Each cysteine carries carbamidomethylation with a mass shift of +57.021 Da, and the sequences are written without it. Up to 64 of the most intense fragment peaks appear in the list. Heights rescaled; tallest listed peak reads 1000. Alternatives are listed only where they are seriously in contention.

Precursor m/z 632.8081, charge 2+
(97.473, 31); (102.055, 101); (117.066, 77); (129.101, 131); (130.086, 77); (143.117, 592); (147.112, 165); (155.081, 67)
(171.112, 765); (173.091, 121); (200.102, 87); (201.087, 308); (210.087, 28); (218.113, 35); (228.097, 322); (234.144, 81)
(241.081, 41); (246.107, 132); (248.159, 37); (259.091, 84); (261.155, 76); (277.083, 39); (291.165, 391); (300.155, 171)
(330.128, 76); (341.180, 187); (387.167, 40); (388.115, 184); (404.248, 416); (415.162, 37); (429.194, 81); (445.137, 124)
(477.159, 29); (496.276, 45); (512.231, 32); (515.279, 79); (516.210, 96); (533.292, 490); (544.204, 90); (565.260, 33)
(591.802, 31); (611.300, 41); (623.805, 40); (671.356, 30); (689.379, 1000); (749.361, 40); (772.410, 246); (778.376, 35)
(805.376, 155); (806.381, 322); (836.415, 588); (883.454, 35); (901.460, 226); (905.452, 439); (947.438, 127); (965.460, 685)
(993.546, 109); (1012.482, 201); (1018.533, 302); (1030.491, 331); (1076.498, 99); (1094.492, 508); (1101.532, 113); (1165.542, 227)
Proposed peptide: VAEEM[Oxidation]GVELGSK
Match confidence: 99%
Mods: oxidation on M5 | Molecular formula: C52H89N13O21S | Theoretical neutral mass: 1263.6017 Da | Precursor mass error: -0.0 ppm | Backbone bonds with an ion: 10 of 11 | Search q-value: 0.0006 | Observed mass: 1263.602 Da | Residues the ladder does not order: G6-V7
Assignments: 102.055 [imm E], 129.101 [y1-18], 130.086 [y1-17], 143.117 [a2], 147.112 [y1], 171.112 [b2], 173.091 [internal-AE-28], 201.087 [internal-AE], 234.144 [y2], 241.081 [internal-EE-18], 259.091 [internal-EE], 277.083 [internal-EM[Oxidation]], 291.165 [y3], 300.155 [b3], 330.128 [internal-AEE], 404.248 [y4], 429.194 [b4], 477.159 [internal-AEEM[Oxidation]], 512.231 [b5-64], 515.279 [y5-18], 533.292 [y5], 623.805 [prec-18(2+)], 689.379 [y7], 836.415 [y8], 901.460 [y9-64], 947.438 [y9-18], 965.460 [y9], 1076.498 [y10-18], 1094.492 [y10], 1101.532 [y11-64], 1165.542 [y11]

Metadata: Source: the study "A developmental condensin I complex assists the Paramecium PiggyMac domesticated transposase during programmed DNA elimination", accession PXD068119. Sample species: Paramecium tetraurelia. Enzyme: trypsin. Instrument | timsTOF Pro 2.